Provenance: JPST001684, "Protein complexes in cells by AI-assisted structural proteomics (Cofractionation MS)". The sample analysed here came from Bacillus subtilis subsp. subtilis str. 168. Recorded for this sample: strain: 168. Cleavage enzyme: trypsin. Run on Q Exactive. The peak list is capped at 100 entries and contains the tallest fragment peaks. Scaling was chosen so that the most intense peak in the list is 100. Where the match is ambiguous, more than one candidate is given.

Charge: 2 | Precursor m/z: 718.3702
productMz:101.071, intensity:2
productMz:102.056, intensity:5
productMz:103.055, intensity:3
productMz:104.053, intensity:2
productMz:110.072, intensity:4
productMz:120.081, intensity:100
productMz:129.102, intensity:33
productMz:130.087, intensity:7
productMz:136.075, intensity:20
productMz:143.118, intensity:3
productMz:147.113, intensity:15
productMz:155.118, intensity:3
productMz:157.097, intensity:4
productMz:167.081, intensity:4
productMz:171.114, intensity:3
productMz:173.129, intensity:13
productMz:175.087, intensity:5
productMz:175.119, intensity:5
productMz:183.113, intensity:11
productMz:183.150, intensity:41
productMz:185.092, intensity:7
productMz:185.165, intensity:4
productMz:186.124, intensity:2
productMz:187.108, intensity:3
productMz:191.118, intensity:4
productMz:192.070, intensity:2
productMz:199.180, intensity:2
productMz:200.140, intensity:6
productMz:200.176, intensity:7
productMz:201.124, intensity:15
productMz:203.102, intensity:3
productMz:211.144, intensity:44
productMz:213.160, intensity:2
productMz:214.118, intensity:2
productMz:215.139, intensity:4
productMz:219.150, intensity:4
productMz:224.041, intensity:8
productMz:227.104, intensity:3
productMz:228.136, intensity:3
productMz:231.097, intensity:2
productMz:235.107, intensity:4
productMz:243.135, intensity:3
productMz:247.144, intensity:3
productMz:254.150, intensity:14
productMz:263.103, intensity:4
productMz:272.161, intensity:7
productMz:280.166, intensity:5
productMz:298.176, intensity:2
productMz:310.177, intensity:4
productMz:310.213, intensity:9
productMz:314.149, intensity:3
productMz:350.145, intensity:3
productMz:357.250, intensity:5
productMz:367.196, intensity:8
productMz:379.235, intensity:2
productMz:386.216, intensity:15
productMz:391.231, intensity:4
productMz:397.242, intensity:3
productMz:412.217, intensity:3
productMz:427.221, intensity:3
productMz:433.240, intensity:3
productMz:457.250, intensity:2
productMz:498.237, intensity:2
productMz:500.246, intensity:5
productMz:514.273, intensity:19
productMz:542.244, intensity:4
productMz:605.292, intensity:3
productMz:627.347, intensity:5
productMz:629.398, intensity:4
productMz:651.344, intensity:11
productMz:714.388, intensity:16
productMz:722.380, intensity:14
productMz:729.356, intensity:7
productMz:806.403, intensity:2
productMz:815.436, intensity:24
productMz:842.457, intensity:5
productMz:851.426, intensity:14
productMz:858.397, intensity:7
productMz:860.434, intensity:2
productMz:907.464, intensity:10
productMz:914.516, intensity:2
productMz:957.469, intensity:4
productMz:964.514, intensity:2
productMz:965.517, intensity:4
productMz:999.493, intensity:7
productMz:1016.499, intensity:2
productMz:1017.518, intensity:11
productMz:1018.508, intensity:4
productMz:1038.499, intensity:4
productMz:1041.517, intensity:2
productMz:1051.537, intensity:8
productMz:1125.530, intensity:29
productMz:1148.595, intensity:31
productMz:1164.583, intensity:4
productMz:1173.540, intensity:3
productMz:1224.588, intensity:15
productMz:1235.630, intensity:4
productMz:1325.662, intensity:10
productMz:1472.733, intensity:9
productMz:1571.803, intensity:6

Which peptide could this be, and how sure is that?
LSAFW(ox)TSLGAPNR
Certainty: fairly high, 90%

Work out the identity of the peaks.
Imm-F at 120.081, a2 at 173.129, y1 at 175.119, b2-18 at 183.113, b2 at 201.124, b3-18 at 254.150, b3 at 272.161, y3 at 386.216, y4 at 457.250, y9-18^2 at 500.246, y5 at 514.273, y6 at 627.347, y7 at 714.388, y8 at 815.436, y9-18 at 999.493, y9 at 1017.518, y10 at 1164.583, y11 at 1235.630